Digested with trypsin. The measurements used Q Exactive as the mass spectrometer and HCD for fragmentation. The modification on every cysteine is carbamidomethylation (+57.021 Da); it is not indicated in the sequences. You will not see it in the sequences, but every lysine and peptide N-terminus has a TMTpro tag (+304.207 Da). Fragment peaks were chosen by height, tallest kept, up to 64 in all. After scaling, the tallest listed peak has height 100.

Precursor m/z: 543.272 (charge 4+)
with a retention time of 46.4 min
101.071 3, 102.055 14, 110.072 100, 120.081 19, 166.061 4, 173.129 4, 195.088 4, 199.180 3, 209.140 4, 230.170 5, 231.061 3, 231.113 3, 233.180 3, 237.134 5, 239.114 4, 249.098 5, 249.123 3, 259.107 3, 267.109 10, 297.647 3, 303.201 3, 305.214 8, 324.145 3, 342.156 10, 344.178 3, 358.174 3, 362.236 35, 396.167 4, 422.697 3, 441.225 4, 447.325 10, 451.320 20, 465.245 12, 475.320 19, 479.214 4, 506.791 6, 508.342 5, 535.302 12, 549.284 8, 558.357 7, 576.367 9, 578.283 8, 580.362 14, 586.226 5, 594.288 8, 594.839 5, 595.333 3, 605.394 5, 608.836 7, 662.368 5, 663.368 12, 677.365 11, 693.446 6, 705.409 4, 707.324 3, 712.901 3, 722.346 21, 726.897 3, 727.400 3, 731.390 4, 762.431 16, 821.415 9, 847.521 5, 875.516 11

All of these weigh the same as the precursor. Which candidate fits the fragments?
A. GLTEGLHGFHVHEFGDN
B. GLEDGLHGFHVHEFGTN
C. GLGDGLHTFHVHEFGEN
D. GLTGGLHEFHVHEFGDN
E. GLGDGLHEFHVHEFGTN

A

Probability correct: 99%
Marked peaks: {"imm H": 110.072, "b1": 362.236, "b2": 475.320, "imm F": 120.081, "b5": 762.431, "imm E": 102.055, "b8++": 535.302, "b6": 875.516, "b10++": 677.365, "HE internal": 267.109, "HGF internal": 342.156, "a2": 447.325, "b3": 576.367, "tag ion": 305.214, "b3-H2O": 558.357, "b9++": 608.836, "b7++": 506.791, "HV internal": 237.134, "a6": 847.521, "HE-H2O internal": 249.098, "b4": 705.409, "HV-CO internal": 209.140, "HG internal": 195.088, "HE-CO internal": 239.114, "GFHV internal": 441.225, "HGFH internal": 479.214, "y2-NH3": 231.061, "b11++ iso1": 727.400, "b11++": 726.897}